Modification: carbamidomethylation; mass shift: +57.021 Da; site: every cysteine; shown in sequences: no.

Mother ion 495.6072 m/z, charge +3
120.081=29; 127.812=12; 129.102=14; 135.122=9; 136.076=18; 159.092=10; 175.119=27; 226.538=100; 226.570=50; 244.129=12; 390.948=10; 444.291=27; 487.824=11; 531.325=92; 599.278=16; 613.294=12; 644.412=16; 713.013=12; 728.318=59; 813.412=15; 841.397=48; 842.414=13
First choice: DTRPEELLSGVLR
Reliability: moderate
Could also be: DTRPEEILSGVLR (very weak)
Fragment assignments (top candidate): 175.119 -> y1+, 444.291 -> y4+, 531.325 -> y5+, 644.412 -> y6+, 599.278 -> b5+, 728.318 -> b6+, 841.397 -> b7+, 813.412 -> a7+, 244.129 -> internal SGV

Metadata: In terms of species, the sample is from Fomitopsis pinicola. Enzyme: trypsin. Acquisition instrument: Orbitrap Exploris 480.